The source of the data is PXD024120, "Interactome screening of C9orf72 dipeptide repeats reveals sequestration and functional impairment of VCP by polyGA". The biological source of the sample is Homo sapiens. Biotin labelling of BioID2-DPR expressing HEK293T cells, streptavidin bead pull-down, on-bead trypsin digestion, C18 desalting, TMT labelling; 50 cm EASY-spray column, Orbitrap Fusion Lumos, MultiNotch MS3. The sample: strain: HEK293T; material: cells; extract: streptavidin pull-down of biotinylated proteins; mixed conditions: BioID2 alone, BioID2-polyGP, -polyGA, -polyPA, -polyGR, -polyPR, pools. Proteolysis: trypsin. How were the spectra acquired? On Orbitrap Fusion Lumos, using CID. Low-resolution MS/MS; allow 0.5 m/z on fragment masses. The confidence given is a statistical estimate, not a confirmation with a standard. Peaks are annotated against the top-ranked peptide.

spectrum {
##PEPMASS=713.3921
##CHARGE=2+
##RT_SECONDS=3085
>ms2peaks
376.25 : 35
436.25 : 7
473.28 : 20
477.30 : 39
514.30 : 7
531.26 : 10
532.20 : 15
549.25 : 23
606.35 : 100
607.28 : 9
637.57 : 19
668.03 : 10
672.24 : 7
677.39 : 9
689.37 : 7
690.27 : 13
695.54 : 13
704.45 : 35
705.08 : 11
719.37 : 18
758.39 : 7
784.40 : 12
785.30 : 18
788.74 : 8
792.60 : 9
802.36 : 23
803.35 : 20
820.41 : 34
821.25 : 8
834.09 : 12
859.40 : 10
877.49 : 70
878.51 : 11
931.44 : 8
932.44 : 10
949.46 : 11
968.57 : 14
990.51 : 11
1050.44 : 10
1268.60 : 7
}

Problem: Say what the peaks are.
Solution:
  376.25 y1 +K[TMT6plex]
  477.30 y2 +T
  606.35 y3 +E
  719.37 y4 +I
  877.49 y6 +GT
  990.51 y7 +L
  436.25 b4
  549.25 b5 +L
  949.46 b9
  1050.44 b10 +T
  859.40 y6-H2O
  531.26 b5-H2O
  532.20 b5-NH3
  689.37 b7-H2O
  690.27 b7-NH3
  802.36 b8-H2O
  931.44 b9-H2O
  932.44 b9-NH3
  820.41 y5 or b8
  704.45 p-H2O^2
  607.28 y3+i
  878.51 y6+i

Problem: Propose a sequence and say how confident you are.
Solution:
1. SSFNLGTIETK[TMT6plex] (prob. 0.99)

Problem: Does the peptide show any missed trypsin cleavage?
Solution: Missed cleavages: none.

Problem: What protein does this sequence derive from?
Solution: Nuclear pore complex protein Nup153 (NUP153, P49790), residues 1046 to 1056.

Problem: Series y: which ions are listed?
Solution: y1, y2, y3, y4, y6 and y7.

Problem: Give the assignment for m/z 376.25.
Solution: That's y1 at m/z 376.25, in other words the last residue (K), charge 1+.